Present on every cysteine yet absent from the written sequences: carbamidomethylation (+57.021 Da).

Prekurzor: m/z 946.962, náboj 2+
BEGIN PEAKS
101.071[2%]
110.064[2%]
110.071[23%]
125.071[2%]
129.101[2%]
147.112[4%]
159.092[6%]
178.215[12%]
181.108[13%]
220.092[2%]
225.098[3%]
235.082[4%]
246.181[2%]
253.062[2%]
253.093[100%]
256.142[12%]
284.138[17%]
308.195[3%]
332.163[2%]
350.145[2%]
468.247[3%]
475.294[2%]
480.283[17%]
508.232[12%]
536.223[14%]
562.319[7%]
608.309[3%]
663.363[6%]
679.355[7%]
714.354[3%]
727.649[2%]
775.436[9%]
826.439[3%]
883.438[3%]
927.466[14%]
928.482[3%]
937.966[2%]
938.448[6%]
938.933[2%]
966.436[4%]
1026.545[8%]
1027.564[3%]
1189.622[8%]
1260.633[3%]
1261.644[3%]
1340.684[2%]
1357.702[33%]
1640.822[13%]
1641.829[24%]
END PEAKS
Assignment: HDPWPAYVTYTSQTVK, 0.99
Molecular formula: C88H125N21O26
Calculated monoisotopic mass: 1891.9105 Da
Backbone bonds with an ion: 13 of 15
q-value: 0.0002
Annotated peaks: [(101.07, "immonium Q"), (110.07, "immonium H"), (129.10, "y1-H2O"), (147.11, "y1"), (159.09, "immonium W"), (225.10, "a2"), (235.08, "b2-H2O"), (246.18, "y2"), (253.09, "b2"), (256.14, "internal PW-CO"), (284.14, "internal PW"), (332.16, "internal PAY"), (350.15, "b3"), (475.29, "y4"), (508.23, "a4"), (536.22, "b4"), (562.32, "y5"), (663.36, "y6"), (679.36, "y12^2+"), (714.35, "internal PWPAYV"), (826.44, "y7"), (927.47, "y8"), (928.48, "y8 isotope"), (937.97, "prec-H2O^2+"), (938.45, "prec-NH3^2+"), (966.44, "b8"), (1026.55, "y9"), (1027.56, "y9 isotope"), (1189.62, "y10"), (1260.63, "y11"), (1261.64, "y11 isotope"), (1340.68, "y12-NH3"), (1357.70, "y12"), (1640.82, "y14"), (1641.83, "y14 isotope")]

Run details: Sample details: run type: standard; material: synthetic tryptic peptide pool. Acquisition: HCD on Orbitrap Fusion ETD. These are synthetic peptides, not a digest.